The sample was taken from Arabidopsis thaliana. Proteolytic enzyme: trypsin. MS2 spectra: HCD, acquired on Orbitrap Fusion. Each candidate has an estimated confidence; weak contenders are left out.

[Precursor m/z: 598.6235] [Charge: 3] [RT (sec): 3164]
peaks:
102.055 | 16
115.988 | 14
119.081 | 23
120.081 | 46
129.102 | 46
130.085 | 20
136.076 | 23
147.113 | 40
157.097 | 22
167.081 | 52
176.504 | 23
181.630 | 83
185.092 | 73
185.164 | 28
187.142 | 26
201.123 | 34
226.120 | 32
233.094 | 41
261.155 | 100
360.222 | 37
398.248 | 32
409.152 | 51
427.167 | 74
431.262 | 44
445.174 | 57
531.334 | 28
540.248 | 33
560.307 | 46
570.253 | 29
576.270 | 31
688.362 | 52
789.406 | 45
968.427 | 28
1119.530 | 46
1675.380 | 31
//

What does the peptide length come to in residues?
17 residues long.

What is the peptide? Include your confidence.
#1 EMTTIVGDGTTQEAVNK (confidence 99%)

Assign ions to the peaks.
147.11 y(1)+, 261.16 y(2)+, 360.22 y(3)+, 431.26 y(4)+, 560.31 y(5)+, 688.36 y(6)+, 789.41 y(7)+, 1119.53 y(11)+, 576.27 b(5)+, 129.10 y(1)-H2O+, 130.09 y(1)-NH3+, 445.17 b(4)-H2O+, 102.06 a(1)+, 233.09 a(2)+, 157.10 int VG

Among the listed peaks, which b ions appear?
b5.

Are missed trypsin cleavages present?
The peptide contains none.

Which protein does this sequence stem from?
Chaperonin 60 subunit beta 2, chloroplastic (CPN60B2, Q9LJE4), residues 378 to 394; number of other genes with the same peptide: 2.